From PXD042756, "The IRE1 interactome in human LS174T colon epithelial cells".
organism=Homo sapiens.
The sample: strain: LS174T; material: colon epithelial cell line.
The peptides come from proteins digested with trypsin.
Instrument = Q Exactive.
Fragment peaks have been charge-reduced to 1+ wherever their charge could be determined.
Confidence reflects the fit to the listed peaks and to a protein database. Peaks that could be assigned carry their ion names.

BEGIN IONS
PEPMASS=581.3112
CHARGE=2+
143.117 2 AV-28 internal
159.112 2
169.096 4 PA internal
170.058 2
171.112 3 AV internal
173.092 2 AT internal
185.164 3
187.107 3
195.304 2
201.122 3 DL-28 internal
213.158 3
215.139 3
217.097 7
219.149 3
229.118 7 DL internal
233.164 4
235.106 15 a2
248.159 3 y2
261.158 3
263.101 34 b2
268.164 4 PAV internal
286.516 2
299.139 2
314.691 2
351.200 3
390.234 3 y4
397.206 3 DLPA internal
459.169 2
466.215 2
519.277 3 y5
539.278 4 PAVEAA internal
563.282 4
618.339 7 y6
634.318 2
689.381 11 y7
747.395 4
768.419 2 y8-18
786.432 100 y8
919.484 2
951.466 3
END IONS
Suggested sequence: FDLPAVEAATK (confident)
Monoisotopic mass: 1160.6077 Da
Error: +0.1 ppm
Explained intensity: 77%
Bond coverage: 7 of 10
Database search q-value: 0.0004
Protein: Spectrin beta chain, non-erythrocytic 1 (SPTBN1, Q01082)